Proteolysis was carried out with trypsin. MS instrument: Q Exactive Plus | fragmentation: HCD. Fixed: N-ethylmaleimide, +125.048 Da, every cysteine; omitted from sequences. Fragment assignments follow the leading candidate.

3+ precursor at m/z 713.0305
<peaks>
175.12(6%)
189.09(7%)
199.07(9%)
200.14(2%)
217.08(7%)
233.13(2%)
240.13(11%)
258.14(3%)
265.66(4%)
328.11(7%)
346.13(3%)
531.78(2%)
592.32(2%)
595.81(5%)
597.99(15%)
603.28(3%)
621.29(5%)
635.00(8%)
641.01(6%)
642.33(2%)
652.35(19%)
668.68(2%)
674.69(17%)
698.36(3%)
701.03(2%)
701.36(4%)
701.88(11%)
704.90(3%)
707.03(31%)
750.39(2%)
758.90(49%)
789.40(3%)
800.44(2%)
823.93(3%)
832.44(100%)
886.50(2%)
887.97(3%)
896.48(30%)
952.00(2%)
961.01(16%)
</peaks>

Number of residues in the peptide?
It contains 17 residues.

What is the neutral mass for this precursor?
A neutral mass of 2136.070 Da follows from (m/z − 1.00728) × 3.

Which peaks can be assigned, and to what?
175.12: y1 +R
265.66: y4++ +AQR
531.78: y8++
595.81: y9++ +Q
652.35: y10++ +L
701.88: y11++ +V
758.90: y12++ +N
832.44: y13++ +F
896.48: y14++ +K
597.99: y14+++
961.01: y15++ +E
641.01: y15+++
674.69: y16+++ +T
217.08: b2 +DT
346.13: b3 +E
621.29: b5 +KF
642.33: y5-NH3
789.40: y6-NH3
750.39: y12-NH3++
823.93: y13-NH3++
887.97: y14-NH3++
952.00: y15-H2O++
199.07: b2-H2O
328.11: b3-H2O
603.28: b5-H2O
189.09: a2
707.03: parent-H2O+++
240.13: int(EK-H2O)
258.14: int(EK)

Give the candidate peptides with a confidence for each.
1) DTEKFNVLQQQFEAQRR, 99%